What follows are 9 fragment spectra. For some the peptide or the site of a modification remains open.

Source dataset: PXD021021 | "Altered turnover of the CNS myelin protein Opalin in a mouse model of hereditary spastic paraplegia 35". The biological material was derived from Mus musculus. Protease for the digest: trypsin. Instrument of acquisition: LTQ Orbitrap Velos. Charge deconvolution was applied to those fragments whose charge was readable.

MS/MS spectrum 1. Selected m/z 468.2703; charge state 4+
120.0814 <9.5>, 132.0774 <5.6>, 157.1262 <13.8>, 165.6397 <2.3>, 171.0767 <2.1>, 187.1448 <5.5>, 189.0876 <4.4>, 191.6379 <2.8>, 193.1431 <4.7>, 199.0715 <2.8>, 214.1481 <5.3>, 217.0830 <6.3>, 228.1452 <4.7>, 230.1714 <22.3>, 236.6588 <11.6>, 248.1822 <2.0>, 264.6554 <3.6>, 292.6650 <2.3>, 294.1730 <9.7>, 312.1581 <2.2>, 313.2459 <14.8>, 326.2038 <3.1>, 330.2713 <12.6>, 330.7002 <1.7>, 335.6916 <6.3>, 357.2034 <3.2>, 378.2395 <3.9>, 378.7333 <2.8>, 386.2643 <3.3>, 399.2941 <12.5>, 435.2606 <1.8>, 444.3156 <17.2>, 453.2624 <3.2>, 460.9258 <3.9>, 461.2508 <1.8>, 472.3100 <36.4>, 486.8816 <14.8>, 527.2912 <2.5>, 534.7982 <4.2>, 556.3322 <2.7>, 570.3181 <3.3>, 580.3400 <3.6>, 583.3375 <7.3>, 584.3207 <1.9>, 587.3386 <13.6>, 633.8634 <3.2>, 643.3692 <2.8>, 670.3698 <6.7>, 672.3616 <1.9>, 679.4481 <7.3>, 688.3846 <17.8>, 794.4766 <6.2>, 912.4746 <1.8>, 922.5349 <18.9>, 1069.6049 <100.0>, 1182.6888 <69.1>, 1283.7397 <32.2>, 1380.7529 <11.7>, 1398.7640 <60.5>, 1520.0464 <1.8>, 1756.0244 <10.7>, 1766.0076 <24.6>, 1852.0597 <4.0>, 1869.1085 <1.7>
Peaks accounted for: {"y6+": 1069.60, "y7+": 1182.69, "y9+": 1398.76, "b2+": 472.31, "y8+": 1283.74, "tag ion": 230.17, "y5+": 922.53, "b4+": 688.38, "a2+": 444.32, "b3+": 587.34, "y9-H2O+": 1380.75, "b2++": 236.66, "y10+": 1756.02, "b3++": 294.17, "imm. F": 120.08, "y7-NH3++": 583.34, "y3+": 679.45, "b4-H2O+": 670.37, "b4-H2O++": 335.69, "DT internal": 217.08, "y4+": 794.48, "b2-NH3++": 228.15, "DT-CO internal": 189.09, "y6+++": 357.20, "y5-NH3++": 453.26, "y8-NH3++": 633.86, "DT-H2O internal": 199.07}
Peptide call: NK[TMT6plex]DTLFQDFK[TMT6plex]R - firm, 99%

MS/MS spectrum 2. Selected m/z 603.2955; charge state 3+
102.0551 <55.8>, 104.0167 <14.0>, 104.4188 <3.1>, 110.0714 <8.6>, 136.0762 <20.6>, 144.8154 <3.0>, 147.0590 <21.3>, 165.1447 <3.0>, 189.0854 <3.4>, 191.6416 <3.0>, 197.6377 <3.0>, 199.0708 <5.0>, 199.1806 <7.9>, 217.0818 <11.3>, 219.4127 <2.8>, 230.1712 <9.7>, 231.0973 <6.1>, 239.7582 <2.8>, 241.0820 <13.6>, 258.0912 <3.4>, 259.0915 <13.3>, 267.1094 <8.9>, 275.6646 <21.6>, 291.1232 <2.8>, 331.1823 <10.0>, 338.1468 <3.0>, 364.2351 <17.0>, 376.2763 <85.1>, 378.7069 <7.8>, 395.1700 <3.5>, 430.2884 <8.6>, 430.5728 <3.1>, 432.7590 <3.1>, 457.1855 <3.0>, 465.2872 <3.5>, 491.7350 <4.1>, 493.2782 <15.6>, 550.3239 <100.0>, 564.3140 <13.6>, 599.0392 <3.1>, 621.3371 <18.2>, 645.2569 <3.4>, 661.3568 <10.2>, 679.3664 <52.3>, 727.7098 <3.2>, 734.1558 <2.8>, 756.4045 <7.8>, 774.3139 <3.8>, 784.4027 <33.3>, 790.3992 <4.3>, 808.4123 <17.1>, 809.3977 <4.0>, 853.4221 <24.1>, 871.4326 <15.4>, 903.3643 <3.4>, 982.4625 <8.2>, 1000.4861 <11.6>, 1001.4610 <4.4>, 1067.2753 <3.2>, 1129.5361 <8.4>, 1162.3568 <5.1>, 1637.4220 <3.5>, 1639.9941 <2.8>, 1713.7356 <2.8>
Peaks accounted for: {"y2+": 550.32, "y1+": 376.28, "imm. E": 102.06, "y3+": 679.37, "b7+": 784.40, "b8-H2O+": 853.42, "y2++": 275.66, "imm. Y": 136.08, "b6+": 621.34, "y4+": 808.41, "b3+": 364.24, "b4+": 493.28, "b8+": 871.43, "EE-H2O internal": 241.08, "b5+": 564.31, "EE internal": 259.09, "SE internal": 217.08, "y3-H2O+": 661.36, "y3-H2O++": 331.18, "tag ion": 230.17, "HE internal": 267.11, "imm. H": 110.07, "b9-H2O+": 982.46, "a2+": 199.18, "a7+": 756.40, "EE-CO internal": 231.10, "SE-H2O internal": 199.07, "y4-H2O+": 790.40, "b9-H2O++": 491.74, "HEAG internal": 395.17, "SE-CO internal": 189.09, "HEA internal": 338.15}
Peptide call: IIHEAGYSEEEC[Propionamide]K[TMT6plex] - firm, 99%

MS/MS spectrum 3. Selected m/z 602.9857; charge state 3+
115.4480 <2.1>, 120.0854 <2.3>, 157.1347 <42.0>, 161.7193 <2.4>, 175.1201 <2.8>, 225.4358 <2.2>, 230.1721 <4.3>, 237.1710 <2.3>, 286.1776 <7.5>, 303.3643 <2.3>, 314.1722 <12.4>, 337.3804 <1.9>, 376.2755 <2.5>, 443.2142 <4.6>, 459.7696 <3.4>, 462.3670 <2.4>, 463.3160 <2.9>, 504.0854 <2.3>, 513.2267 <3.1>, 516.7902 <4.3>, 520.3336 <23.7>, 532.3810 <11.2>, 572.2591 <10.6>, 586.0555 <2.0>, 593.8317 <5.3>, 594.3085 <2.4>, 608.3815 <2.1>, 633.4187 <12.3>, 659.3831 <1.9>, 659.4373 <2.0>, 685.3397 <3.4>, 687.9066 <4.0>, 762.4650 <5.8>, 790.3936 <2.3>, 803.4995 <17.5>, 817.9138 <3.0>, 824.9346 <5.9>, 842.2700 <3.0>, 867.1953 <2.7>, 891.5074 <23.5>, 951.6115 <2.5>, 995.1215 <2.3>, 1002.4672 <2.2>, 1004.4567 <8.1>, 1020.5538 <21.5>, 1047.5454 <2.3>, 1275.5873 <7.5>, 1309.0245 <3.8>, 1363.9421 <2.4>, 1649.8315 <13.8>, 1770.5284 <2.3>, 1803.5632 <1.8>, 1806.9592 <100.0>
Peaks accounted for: {"precursor+": 1806.96, "y5+": 803.50, "y2+": 532.38, "b6+": 1004.46, "b9+": 1275.59, "tag ion": 230.17, "y7++": 516.79, "y6++": 459.77, "y1+": 175.12}
Peptide call: [TMT6plex]-C[Propionamide]LEENN[Deamidated]GVDK[TMT6plex]R - speculative, 30% or [TMT6plex]-C[Propionamide]IEENN[Deamidated]GVDK[TMT6plex]R - speculative, 30%
Mass alone cannot separate the I and L versions.

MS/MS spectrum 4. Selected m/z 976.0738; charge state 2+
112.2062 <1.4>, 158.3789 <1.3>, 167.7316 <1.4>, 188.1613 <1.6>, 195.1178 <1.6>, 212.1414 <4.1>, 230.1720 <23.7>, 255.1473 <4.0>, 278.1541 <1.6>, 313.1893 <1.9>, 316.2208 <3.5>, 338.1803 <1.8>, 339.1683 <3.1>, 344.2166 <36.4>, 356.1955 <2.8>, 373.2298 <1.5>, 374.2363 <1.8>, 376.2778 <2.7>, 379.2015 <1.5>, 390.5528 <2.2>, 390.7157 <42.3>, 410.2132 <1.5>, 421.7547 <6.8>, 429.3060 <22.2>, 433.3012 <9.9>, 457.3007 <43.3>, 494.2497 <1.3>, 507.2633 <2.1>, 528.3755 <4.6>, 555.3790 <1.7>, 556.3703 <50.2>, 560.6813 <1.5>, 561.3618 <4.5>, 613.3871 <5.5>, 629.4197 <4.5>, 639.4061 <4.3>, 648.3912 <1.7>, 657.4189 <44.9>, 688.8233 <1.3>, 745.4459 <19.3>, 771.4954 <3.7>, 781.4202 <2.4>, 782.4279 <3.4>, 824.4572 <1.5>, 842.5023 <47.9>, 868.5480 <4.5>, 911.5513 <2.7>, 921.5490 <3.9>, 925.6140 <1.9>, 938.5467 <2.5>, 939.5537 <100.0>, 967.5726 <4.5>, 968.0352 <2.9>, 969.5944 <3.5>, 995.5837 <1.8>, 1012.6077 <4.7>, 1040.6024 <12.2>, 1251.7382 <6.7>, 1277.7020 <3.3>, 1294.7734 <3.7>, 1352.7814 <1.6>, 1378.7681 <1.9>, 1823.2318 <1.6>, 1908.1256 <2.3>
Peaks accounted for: {"y7+": 939.55, "b3+": 556.37, "y6+": 842.50, "b4+": 657.42, "b2+": 457.30, "b1+": 344.22, "tag ion": 230.17, "a2+": 429.31, "y5+": 745.45, "y8+": 1040.60, "y2+": 433.30, "a3+": 528.38, "y3+": 561.36, "a4+": 629.42, "b4-H2O+": 639.41, "y7-H2O+": 921.55, "a1+": 316.22, "y1+": 376.28, "PPPSQ internal": 507.26, "y4+": 648.39, "PPPS internal": 379.20}
Peptide call: [TMT6plex]-NIVTPRTPPPSQGK[TMT6plex] at M+1 - good, 90%

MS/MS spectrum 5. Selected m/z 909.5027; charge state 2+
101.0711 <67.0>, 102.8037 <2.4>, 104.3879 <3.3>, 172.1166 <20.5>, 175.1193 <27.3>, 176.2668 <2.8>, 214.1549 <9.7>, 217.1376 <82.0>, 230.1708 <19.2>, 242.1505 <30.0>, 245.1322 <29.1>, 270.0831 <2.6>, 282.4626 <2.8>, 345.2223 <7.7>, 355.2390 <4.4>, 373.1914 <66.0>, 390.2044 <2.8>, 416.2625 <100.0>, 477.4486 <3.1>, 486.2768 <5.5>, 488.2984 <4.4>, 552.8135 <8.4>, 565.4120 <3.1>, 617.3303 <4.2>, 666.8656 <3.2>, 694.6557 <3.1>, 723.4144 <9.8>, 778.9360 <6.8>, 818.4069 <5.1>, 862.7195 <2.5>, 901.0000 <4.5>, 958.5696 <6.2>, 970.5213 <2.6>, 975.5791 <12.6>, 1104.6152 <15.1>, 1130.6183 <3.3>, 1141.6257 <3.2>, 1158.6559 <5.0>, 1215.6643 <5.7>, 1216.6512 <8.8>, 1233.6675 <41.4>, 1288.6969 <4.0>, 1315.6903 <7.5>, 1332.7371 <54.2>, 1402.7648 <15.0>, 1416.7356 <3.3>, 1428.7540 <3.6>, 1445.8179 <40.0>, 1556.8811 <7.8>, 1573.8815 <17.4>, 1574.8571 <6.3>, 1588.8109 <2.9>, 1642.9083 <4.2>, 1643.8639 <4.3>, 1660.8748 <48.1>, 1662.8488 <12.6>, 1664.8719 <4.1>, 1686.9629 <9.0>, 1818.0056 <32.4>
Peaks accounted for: {"y4+": 416.26, "a2+": 217.14, "imm. Q": 101.07, "b3+": 373.19, "y10+": 1332.74, "y9+": 1233.67, "y11+": 1445.82, "precursor+": 1818.01, "LQ internal": 242.15, "b2+": 245.13, "y1+": 175.12, "tag ion": 230.17, "y12+": 1573.88, "y8+": 1104.62, "b10+": 1402.76, "y7+": 975.58, "y11++": 723.41, "LQ-CO internal": 214.15, "y13+": 1686.96, "y9-NH3+": 1216.65, "y8++": 552.81, "y3+": 345.22, "y12-NH3++": 778.94, "y9-H2O+": 1215.66, "b4+": 486.28, "precursor-NH3++": 901.00, "y7++": 488.30, "y9++": 617.33, "y10++": 666.87}
Peptide call: MLQLVEESK[TMT6plex]DAGIR - firm, 99%

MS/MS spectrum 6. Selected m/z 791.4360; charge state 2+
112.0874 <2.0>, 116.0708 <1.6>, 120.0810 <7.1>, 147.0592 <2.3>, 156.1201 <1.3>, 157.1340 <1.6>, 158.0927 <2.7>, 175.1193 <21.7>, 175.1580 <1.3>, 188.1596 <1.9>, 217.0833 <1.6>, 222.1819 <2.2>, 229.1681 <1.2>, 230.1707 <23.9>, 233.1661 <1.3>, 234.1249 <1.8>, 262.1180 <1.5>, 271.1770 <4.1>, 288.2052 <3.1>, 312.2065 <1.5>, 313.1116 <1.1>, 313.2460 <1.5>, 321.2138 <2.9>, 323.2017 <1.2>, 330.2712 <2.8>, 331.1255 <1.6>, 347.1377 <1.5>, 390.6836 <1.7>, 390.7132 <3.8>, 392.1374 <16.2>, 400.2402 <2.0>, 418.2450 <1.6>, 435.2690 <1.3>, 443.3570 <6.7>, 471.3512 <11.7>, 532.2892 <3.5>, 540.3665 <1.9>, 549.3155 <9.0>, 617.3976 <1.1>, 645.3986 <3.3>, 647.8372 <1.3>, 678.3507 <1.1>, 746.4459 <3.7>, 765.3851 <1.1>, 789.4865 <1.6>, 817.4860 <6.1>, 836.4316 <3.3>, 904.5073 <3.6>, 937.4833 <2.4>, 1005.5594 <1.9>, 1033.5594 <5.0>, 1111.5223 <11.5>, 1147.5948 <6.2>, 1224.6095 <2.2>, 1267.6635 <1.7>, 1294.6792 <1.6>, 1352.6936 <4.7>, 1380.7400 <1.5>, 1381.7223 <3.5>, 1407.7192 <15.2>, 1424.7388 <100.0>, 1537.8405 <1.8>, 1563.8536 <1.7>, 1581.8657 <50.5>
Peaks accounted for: {"precursor+": 1581.87, "tag ion": 230.17, "y1+": 175.12, "b2+": 471.35, "y9+": 1111.52, "y4+": 549.32, "imm. F": 120.08, "a2+": 443.36, "b8+": 1147.59, "b5+": 817.49, "b7+": 1033.56, "y2-NH3+": 271.18, "b4+": 746.45, "b6+": 904.51, "y4-NH3+": 532.29, "y7+": 836.43, "b3+": 645.40, "y2+": 288.21, "a1+": 330.27, "y1-NH3+": 158.09, "y8+": 937.48, "y10+": 1224.61, "b5-H2O++": 400.24, "imm. R-NH3": 112.09, "a7+": 1005.56, "b9+": 1294.68, "a5+": 789.49, "y3-NH3+": 418.25, "SEN internal": 331.13, "C[Propionamide]TA internal": 347.14, "y3+": 435.27, "b9++": 647.84, "a3+": 617.40, "y6+": 765.39, "y5+": 678.35}
Peptide call: K[TMT6plex]IC[Propionamide]TASENFLR - tentative, 55% or [TMT6plex]-KIC[Propionamide]TASENFLR - tentative, 45%
Same sequence; the site is what is uncertain.

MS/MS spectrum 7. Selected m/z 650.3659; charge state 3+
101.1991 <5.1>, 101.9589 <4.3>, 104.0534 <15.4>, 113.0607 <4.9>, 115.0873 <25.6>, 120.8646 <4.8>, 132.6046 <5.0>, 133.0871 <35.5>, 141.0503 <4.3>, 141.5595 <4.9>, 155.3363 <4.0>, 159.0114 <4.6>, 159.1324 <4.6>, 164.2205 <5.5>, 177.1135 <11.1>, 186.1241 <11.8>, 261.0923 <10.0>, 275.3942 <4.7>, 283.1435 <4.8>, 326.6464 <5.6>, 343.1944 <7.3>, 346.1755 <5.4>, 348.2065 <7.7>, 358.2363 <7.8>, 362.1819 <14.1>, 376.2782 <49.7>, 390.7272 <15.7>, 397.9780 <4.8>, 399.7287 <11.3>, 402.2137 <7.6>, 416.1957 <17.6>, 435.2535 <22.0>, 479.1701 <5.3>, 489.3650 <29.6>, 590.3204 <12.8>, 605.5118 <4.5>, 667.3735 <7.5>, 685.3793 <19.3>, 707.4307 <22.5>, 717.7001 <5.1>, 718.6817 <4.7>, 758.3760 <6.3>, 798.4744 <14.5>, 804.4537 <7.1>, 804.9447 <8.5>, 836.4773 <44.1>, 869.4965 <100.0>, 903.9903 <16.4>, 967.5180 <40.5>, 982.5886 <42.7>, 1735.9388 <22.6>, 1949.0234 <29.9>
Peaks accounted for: {"b6+": 869.50, "y1+": 376.28, "y4+": 836.48, "b7+": 982.59, "y5+": 967.52, "y2+": 489.37, "y3+": 707.43, "b4+": 685.38, "imm. M": 104.05, "b5+": 798.47, "ME internal": 261.09, "b1+": 358.24, "b4-H2O+": 667.37}
Peptide call: [TMT6plex]-QPETLAIMEW[Dioxidation]LK[TMT6plex] - good, 90%

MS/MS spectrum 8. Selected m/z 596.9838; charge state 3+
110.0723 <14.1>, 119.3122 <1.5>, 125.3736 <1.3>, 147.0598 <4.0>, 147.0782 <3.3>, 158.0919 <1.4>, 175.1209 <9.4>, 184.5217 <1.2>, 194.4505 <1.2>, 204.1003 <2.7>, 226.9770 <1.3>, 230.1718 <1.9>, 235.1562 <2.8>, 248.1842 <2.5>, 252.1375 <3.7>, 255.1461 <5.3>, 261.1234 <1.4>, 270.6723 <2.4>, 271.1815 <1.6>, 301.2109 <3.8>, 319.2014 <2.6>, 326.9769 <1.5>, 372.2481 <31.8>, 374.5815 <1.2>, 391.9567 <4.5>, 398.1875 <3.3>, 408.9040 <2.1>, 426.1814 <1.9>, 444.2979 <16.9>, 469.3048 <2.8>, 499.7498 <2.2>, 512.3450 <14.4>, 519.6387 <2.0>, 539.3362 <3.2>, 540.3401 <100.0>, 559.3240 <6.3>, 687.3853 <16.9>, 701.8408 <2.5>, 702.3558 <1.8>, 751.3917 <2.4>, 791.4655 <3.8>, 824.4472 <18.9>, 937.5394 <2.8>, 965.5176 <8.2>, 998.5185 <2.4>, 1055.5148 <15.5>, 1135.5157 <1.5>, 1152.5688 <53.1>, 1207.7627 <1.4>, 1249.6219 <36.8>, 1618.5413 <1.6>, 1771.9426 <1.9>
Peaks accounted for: {"b4+": 540.34, "y10+": 1152.57, "y11+": 1249.62, "b2+": 372.25, "y7+": 824.45, "y6+": 687.39, "y4+": 444.30, "y9+": 1055.51, "a4+": 512.35, "imm. H": 110.07, "y1+": 175.12, "b8+": 965.52, "y5+": 559.32, "b7+": 791.47, "b1+": 301.21, "PPG internal": 252.14, "b3+": 469.30, "b12++": 701.84, "y8++": 499.75, "PPGC[Propionamide] internal": 426.18, "tag ion": 230.17, "y2-NH3+": 271.18, "y1-NH3+": 158.09}
Peptide call: [TMT6plex]-AAPAPPGC[Propionamide]HQN[Deamidated]GVIR - firm, 99%

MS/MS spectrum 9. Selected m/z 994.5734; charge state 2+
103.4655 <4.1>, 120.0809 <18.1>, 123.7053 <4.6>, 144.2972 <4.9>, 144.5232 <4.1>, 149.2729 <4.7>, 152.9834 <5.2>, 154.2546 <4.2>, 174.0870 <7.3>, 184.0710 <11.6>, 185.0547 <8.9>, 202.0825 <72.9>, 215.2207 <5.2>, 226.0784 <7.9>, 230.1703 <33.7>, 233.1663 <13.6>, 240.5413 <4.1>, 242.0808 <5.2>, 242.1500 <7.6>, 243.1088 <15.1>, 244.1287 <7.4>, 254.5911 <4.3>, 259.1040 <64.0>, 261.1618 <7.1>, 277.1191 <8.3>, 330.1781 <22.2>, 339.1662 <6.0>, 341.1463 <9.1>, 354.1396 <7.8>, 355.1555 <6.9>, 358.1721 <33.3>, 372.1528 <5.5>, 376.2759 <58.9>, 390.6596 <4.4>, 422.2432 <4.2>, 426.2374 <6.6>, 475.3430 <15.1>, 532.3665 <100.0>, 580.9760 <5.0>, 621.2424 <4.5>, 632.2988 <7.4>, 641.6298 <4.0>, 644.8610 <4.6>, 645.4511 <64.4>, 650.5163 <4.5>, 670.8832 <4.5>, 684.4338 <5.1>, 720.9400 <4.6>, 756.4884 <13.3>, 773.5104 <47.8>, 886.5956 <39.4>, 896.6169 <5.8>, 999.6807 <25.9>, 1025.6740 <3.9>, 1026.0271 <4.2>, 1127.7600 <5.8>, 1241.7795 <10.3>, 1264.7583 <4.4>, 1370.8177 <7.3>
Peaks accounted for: {"y3+": 532.37, "b2+": 202.08, "y4+": 645.45, "b3+": 259.10, "y1+": 376.28, "y5+": 773.51, "y6+": 886.60, "tag ion": 230.17, "b4+": 358.17, "y7+": 999.68, "a4+": 330.18, "imm. F": 120.08, "y2+": 475.34, "NQ internal": 243.11, "LF-CO internal": 233.17, "y5-NH3+": 756.49, "b2-H2O+": 184.07, "y9+": 1241.78, "b4-NH3+": 341.15, "b2-NH3+": 185.05, "FE internal": 277.12, "ENQ-H2O internal": 354.14, "QL internal": 242.15, "SGV internal": 244.13, "a2+": 174.09, "y10+": 1370.82, "LF internal": 261.16, "ENQ internal": 372.15, "b3-NH3+": 242.08}
Peptide call: NSGVLFENQLLQIGVK[TMT6plex] - firm, 99%